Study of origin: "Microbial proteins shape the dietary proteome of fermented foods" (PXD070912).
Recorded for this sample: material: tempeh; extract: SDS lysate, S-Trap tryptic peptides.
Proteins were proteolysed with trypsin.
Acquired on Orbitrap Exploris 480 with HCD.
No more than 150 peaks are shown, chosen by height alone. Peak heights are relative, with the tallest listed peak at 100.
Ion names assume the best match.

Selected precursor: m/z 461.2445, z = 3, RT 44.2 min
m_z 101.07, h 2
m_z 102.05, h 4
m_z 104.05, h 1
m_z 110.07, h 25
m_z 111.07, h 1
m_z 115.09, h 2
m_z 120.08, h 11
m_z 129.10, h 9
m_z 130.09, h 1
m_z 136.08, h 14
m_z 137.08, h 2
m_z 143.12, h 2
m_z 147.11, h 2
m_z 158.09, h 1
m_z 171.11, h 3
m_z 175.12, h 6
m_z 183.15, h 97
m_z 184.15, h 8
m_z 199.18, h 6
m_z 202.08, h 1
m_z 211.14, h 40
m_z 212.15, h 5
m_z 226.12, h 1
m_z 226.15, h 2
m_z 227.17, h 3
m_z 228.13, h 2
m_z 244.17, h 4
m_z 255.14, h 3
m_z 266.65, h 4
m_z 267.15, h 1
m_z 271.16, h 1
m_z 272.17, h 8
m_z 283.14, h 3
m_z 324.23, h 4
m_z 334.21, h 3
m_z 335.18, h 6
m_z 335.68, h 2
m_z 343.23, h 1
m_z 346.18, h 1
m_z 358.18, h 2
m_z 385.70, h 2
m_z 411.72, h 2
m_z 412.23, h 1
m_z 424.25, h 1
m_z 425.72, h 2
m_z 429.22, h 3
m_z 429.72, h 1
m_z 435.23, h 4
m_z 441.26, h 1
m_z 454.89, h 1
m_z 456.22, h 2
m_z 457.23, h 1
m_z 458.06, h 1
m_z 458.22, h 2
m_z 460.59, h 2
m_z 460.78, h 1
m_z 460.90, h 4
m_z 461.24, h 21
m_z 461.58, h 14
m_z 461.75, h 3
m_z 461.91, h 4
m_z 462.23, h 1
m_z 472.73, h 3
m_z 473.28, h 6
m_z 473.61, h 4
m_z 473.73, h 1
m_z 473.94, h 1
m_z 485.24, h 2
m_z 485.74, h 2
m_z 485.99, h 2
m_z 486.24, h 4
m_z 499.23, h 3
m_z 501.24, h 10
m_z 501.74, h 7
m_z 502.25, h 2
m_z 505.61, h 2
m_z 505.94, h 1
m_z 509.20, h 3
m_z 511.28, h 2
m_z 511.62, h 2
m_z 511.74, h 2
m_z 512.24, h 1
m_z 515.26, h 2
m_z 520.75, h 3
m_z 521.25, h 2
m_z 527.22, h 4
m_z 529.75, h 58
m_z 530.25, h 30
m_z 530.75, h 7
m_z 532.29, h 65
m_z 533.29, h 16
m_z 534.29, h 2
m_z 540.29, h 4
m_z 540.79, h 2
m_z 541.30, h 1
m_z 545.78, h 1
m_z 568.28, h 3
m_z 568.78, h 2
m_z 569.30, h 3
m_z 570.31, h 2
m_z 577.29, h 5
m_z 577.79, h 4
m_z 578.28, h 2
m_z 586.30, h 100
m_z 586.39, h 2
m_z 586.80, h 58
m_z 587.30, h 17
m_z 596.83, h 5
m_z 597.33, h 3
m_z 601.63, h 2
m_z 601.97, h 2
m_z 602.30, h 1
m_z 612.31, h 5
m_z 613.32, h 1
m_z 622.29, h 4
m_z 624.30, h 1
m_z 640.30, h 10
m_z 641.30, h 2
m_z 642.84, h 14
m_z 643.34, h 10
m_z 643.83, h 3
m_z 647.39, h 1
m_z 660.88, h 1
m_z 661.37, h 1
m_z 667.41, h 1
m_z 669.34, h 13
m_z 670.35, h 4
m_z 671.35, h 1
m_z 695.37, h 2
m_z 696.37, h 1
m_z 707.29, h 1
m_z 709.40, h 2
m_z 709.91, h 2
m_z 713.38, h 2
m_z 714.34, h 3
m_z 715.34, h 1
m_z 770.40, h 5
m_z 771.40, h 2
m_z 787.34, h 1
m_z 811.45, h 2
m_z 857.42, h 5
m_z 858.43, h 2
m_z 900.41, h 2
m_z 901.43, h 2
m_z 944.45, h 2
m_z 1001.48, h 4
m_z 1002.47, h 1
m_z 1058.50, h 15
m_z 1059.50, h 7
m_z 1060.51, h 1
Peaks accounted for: [(175.12, "y(1)"), (272.17, "y(2)"), (435.23, "y(3)"), (532.29, "y(4)"), (266.65, "y(4)^2+"), (669.34, "y(5)"), (335.18, "y(5)^2+"), (770.40, "y(6)"), (385.70, "y(6)^2+"), (857.42, "y(7)"), (429.22, "y(7)^2+"), (944.45, "y(8)"), (472.73, "y(8)^2+"), (1001.48, "y(9)"), (501.24, "y(9)^2+"), (1058.50, "y(10)"), (529.75, "y(10)^2+"), (586.30, "y(11)^2+"), (642.84, "y(12)^2+"), (211.14, "b(2)"), (324.23, "b(3)"), (713.38, "b(8)"), (158.09, "y(1)-NH3"), (255.14, "y(2)-NH3"), (515.26, "y(4)-NH3"), (520.75, "y(10)-H2O^2+"), (577.29, "y(11)-H2O^2+"), (695.37, "b(8)-H2O"), (183.15, "a(2)"), (461.24, "p^3+"), (143.12, "internal LG-CO"), (171.11, "internal LG"), (199.18, "internal IL-CO"), (202.08, "internal GGS"), (227.17, "internal IL"), (228.13, "internal LGG"), (499.23, "internal THPY"), (110.07, "Imm-H"), (136.08, "Imm-Y"), (111.07, "Imm-H iso1"), (137.08, "Imm-Y iso1"), (184.15, "a(2) iso1"), (212.15, "b(2) iso1"), (267.15, "y(4)^2+ iso1"), (335.68, "y(5)^2+ iso1"), (429.72, "y(7)^2+ iso1"), (461.58, "p^3+ iso1"), (461.91, "p^3+ iso2"), (501.74, "y(9)^2+ iso1"), (502.25, "y(9)^2+ iso2"), (521.25, "y(10)-H2O^2+ iso1"), (530.25, "y(10)^2+ iso1"), (530.75, "y(10)^2+ iso2"), (533.29, "y(4) iso1"), (534.29, "y(4) iso2"), (577.79, "y(11)-H2O^2+ iso1"), (586.80, "y(11)^2+ iso1"), (587.30, "y(11)^2+ iso2"), (643.34, "y(12)^2+ iso1"), (670.35, "y(5) iso1"), (671.35, "y(5) iso2"), (696.37, "b(8)-H2O iso1"), (771.40, "y(6) iso1"), (858.43, "y(7) iso1"), (1059.50, "y(10) iso1")]
Match: PILGGSSTHPYPR (prob. 99%)
Elemental formula: C62H96N18O18; Monoisotopic mass: 1380.7150 Da; Mass error: -2.4 ppm; Measured neutral mass: 1380.712 Da